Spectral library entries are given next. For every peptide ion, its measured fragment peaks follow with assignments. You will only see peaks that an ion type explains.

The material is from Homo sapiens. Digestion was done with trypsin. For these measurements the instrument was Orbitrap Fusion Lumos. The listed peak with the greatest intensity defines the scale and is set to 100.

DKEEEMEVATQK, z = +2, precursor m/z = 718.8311
129.1016 100 y1-H2O
130.0854 21 y1-NH3
147.1116 37 y1
226.1173 62 b2-H2O
227.1021 43 b2-NH3
244.1289 39 b2
258.1434 36 y2-NH3
355.1608 18 b3-H2O
376.2183 40 y3
447.2552 44 y4
546.3232 17 y5
631.2537 23 b5
661.3162 27 y11²⁺
675.3672 23 y6
806.4098 40 y7
935.4451 45 y8
1064.4890 66 y9
1193.5311 82 y10
Estimated probability: 99%

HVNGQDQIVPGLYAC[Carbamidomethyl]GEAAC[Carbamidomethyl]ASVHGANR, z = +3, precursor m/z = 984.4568
209.1389 13 a2
237.1338 13 b2
268.1652 15 internal PGL
333.1656 7 b3-H2O
417.2203 20 y4
431.2279 8 internal PGLY
502.2661 6 internal PGLYA
536.2576 6 b5
554.2786 20 y5
651.2865 9 b6
653.3461 6 y6
730.3082 5 y14²⁺
740.3787 15 y7
779.3414 22 b7
811.4155 14 y8
864.4310 9 a8
875.4045 6 b8-NH3
892.4263 43 b8
963.4977 8 a9
971.4491 26 y9
974.4736 9 b9-NH3
980.9413 24 y19²⁺
991.4934 100 b9
1042.4865 28 y10
1113.5214 24 y11
1145.5664 6 b11
1242.5651 8 y12
1258.6519 10 b12
1299.5861 24 y13
1421.7241 5 b13
1459.6140 27 y14
1492.7539 5 b14
1530.6545 18 y15
1693.7175 10 y16
1960.8660 20 y19
Estimated probability: 99%

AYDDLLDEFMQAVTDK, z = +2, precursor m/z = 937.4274
207.1120 89 a2
235.1064 42 b2
344.1444 35 internal DDL
350.1341 41 b3
363.1870 60 y3
394.1217 38 internal YDD
462.2524 33 y4
465.1599 67 b4
533.3016 32 y5
550.2505 37 a5
578.2485 35 b5
792.4005 33 y7
939.4603 25 y8
1068.5023 26 y9
1183.5240 100 y10
1296.6069 87 y11
1639.7433 27 y14
Estimated probability: 99%